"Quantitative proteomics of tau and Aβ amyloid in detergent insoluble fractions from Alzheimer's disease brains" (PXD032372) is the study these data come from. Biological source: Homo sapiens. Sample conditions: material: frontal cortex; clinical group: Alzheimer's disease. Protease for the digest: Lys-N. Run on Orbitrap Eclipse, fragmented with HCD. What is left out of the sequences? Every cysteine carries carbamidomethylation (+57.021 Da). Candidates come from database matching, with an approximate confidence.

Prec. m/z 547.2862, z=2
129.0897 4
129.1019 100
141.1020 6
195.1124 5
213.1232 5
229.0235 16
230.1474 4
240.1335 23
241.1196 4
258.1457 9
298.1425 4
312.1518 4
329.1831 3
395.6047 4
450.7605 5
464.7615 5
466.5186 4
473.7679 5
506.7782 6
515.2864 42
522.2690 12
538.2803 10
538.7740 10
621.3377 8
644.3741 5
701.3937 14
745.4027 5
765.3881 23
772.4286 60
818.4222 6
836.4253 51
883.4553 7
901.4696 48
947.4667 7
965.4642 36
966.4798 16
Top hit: KEAGSVSLRM(+15.99) - 99%
Intensity explained: 67%; From protein: Spectrin alpha chain, non-erythrocytic 1 (SPTAN1, Q13813); Species: Homo sapiens; Stretches of unproven order: G4-S5, S7-L8
Annotated peaks: 230.1474 = a2; 240.1335 = b2-H2O; 241.1196 = b2-NH3; 258.1457 = b2; 312.1518 = b3-NH3; 329.1831 = b3; 464.7615 = b9++; 515.2864 = parent-CH4SO++; 522.2690 = y4; 538.2803 = parent-H2O++; 538.7740 = parent-NH3++; 621.3377 = y5; 644.3741 = y6-CH4SO; 701.3937 = y7-CH4SO; 765.3881 = y7; 772.4286 = b8; 818.4222 = y8-H2O; 836.4253 = y8; 901.4696 = y9-CH4SO; 947.4667 = y9-H2O; 965.4642 = y9